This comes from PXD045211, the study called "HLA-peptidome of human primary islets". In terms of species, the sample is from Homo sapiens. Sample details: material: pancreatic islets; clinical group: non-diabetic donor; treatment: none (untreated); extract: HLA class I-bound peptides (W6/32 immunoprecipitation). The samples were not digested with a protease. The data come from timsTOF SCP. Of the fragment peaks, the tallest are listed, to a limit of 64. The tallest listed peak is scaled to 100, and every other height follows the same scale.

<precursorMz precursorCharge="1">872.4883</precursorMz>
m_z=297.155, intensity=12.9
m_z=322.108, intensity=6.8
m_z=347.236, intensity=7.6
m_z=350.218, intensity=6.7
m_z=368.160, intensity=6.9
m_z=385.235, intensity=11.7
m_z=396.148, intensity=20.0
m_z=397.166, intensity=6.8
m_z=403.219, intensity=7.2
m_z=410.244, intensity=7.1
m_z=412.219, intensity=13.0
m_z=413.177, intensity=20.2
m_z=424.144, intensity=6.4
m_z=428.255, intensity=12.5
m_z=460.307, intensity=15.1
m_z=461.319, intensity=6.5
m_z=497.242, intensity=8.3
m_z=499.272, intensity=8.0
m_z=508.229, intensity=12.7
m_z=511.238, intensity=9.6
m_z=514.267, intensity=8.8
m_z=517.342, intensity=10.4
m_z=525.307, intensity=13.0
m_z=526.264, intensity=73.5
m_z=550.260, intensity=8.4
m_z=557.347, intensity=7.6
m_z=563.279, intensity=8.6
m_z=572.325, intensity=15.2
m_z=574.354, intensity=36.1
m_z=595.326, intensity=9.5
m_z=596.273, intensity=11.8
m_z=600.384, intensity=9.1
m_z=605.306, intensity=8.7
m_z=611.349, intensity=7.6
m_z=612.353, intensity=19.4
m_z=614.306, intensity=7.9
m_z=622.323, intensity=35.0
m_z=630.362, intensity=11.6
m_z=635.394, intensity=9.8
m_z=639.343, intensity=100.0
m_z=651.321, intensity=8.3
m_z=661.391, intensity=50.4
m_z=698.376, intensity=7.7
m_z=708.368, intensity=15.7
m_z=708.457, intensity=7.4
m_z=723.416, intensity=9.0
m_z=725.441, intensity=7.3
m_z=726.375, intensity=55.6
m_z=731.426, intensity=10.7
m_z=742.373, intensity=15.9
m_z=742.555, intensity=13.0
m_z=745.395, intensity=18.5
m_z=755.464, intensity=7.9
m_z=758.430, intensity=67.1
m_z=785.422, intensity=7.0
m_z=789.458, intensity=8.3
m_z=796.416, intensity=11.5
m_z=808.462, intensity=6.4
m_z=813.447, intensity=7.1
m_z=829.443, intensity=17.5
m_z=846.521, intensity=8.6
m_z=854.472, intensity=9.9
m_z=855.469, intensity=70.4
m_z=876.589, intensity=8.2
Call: NPSGGLISK (0.99)
Chemical formula: C37H65N11O13 | Calculated mass: 871.4763 Da | Precursor mass error: +5.4 ppm | Neutral mass: 871.481 Da | Stretches of unproven order: none
Peak annotations:
347.236  y3
396.148  b5-NH3
412.219  PSGGL internal
413.177  b5
460.307  y4
517.342  y5
525.307  PSGGLI internal
526.264  b6
557.347  y6-NH3
574.354  y6
611.349  a7
622.323  b7-NH3
639.343  b7
661.391  y7
698.376  a8
708.368  b8-H2O
726.375  b8
758.430  y8
854.472  precursor-H2O
855.469  precursor-NH3